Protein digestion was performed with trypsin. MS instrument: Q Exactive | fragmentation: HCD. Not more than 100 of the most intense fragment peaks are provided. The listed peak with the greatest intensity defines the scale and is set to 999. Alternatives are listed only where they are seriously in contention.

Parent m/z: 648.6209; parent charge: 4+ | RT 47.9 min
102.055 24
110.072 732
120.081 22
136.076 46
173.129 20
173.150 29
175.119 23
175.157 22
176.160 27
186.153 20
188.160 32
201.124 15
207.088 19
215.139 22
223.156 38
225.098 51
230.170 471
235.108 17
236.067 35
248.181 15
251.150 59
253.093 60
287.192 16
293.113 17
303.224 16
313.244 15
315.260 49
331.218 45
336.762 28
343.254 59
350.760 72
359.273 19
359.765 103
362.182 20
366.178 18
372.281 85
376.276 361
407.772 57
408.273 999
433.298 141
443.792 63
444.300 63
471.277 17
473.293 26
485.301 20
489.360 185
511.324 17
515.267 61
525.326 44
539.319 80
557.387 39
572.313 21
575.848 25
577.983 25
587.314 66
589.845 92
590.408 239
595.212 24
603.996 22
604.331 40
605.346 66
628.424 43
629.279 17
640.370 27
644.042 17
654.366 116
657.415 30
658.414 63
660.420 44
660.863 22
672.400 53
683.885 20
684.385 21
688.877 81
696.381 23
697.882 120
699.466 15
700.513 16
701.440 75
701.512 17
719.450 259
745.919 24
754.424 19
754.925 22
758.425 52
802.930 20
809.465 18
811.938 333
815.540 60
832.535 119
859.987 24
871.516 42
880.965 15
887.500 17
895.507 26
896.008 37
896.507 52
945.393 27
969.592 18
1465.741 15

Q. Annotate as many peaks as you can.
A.
  102.055 Imm-E
  110.072 Imm-H
  136.076 Imm-Y
  173.129 int SL-CO
  201.124 int SL
  215.139 int TL
  223.156 int HL-CO
  225.098 int DH-CO
  230.170 cleaved tag
  235.108 int AY
  251.150 int HL
  253.093 int DH
  287.192 y3-NH3²⁺
  293.113 int YE
  315.260 a1
  343.254 b1
  350.760 b2²⁺
  366.178 int LDH
  376.276 y1
  408.273 b3²⁺
  443.792 b4²⁺
  473.293 int K(tmt)N(deam)
  485.301 y6²⁺
  489.360 y2
  525.326 b5²⁺
  587.314 b11³⁺
  589.845 b6²⁺
  590.408 y3
  654.366 b7²⁺
  688.877 b8-H2O²⁺
  697.882 b8²⁺
  700.513 b2
  701.440 y4-H2O
  719.450 y4
  754.424 b9²⁺
  754.925 b9²⁺ isotope
  802.930 b10-H2O²⁺
  811.938 b10²⁺
  815.540 b3
  832.535 y5
  969.592 y6

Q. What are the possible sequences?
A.
1. (tmt)-IK(tmt)N(deam)AYEESLDHLETLK(tmt) | 99%

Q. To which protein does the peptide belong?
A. Myosin-1 (Myh1, Q5SX40), residues 1491 to 1506.

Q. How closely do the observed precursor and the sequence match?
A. Taking 648.6188 as the calculated m/z, the error equals +3.2 ppm.

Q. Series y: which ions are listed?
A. y1, y2, y3, y4, y5 and y6.